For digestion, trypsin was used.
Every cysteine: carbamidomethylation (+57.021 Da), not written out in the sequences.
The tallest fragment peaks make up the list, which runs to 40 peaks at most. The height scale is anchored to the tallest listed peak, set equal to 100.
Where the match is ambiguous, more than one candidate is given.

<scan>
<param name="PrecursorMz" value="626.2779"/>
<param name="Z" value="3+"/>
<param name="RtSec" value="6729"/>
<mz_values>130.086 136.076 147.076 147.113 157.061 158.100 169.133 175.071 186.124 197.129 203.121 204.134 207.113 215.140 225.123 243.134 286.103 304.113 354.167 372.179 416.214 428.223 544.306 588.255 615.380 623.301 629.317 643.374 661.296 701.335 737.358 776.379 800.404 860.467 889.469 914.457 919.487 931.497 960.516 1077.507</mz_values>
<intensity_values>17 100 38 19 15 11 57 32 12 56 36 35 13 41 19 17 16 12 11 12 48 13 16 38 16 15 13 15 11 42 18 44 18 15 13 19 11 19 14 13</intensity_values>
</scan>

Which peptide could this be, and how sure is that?
SSEAYDFYNVLCSGHK 99%

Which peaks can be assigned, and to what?
ion	m/z
immonium Y	136.08
y6	701.34
y5	588.26
a2	147.08
b2	175.07
y1	147.11
y8	914.46
y7	800.40
y1-NH3	130.09
b3-H2O	286.10
b2-H2O	157.06
y4	428.22
y9	1077.51
b3	304.11
y11-H2O++	661.30
Probably mixed in: NNRPFFLAFEVKPDGK, charge 3, m/z 627.00; its peaks: y2 204.13, y4 416.21, y5 544.31, b5 629.32, y6 643.37, b6 776.38, b7 889.47, y8 919.49